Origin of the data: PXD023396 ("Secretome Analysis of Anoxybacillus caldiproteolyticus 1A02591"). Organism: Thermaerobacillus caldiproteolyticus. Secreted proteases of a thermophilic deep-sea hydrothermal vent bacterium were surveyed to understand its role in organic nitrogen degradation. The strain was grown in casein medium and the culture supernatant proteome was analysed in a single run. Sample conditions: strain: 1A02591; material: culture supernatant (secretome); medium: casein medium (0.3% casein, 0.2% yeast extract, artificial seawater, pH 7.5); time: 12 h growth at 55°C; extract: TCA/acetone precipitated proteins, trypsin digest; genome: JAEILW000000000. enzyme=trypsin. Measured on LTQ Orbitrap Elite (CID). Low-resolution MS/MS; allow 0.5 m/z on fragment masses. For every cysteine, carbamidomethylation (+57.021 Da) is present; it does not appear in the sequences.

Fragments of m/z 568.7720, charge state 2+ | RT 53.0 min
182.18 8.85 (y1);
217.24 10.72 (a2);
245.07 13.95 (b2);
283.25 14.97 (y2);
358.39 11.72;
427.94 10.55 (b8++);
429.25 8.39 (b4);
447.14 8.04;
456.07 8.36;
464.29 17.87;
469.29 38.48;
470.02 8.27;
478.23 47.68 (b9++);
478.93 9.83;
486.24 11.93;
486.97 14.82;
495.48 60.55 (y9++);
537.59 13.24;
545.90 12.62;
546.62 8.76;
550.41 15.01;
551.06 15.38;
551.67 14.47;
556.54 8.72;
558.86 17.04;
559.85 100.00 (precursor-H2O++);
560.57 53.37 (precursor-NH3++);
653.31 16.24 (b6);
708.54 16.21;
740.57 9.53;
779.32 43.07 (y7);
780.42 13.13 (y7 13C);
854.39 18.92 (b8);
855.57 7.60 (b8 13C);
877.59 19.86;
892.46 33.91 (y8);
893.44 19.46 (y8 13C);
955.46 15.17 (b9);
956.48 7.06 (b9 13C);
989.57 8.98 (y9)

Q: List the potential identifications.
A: FPIASHSNTY (very high)

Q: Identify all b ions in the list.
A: b2, b4, b6, b8 and b9.

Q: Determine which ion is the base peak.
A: The peak at m/z 559.85 comes from precursor-H2O++, that is, the whole peptide after loss of water.

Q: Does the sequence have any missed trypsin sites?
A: No missed sites.

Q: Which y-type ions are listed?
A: y1, y2, y7, y8 and y9.